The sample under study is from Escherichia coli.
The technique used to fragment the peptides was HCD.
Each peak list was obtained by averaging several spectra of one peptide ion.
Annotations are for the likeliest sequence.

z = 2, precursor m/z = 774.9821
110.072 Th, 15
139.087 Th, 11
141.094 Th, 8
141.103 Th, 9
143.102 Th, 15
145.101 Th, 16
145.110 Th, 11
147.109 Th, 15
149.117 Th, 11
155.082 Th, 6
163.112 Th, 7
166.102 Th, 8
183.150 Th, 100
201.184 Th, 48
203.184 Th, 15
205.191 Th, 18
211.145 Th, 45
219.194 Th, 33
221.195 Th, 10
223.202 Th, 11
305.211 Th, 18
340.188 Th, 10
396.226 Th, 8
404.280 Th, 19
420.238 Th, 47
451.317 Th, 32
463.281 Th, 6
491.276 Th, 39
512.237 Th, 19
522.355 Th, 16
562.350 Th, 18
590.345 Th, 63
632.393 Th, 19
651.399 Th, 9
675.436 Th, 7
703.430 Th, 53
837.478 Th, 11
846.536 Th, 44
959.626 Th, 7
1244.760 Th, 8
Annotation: 451.317 is y1 +K[iTRAQ8plex]; 846.536 is y5; 959.626 is y6 +I; 420.238 is b1 +[iTRAQ8plex]-D; 491.276 is b2 +A; 590.345 is b3 +V; 703.430 is b4 +I; 675.436 is y3-NH3; 463.281 is a2; 562.350 is a3; 396.226 is internal PGLQ; 305.211 is tag ion
Rank 1: [iTRAQ8plex]-DAVIPGLQK[iTRAQ8plex]
Confidence: 99%
Chemical formula: C56[13C]14H121N17[15N]2O19 | Calculated monoisotopic mass: 1547.9497 Da | Intensity explained: 40% | Cleavages seen: 5 of 8 | Organism: Escherichia coli | Order not shown by the fragments: P5-Q8